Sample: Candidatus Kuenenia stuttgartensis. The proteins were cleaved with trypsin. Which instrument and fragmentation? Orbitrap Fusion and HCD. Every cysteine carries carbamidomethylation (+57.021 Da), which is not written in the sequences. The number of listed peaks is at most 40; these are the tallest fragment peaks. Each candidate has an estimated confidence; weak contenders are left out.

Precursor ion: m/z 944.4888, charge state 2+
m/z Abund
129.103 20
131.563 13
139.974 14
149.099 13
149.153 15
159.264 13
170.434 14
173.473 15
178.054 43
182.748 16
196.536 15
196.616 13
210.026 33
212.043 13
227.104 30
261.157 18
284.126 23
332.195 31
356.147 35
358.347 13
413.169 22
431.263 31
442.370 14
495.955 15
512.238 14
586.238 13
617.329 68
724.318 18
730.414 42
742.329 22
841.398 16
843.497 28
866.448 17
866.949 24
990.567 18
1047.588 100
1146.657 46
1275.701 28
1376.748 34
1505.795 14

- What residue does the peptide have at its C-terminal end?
  K, lysine.

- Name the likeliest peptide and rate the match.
  VGPEETEVGFIIGEVANK [confident]

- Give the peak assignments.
  1047.588 y(10), 617.329 y(6), 1146.657 y(11), 730.414 y(7), 356.147 int(PEE), 1376.748 y(13), 332.195 y(3), 431.263 y(4), 227.104 int(PE), 843.497 y(8), 1275.701 y(12), 866.949 y(16)^2+ 13C, 284.126 int(GPE), 413.169 int(GPEE), 742.329 b(7), 129.103 a(2), 724.318 b(7)-H2O, 990.567 y(9), 261.157 y(2), 866.448 y(16)^2+, 841.398 b(8), 512.238 b(5), 1505.795 y(14), 586.238 int(PEETE)

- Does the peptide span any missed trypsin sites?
  No.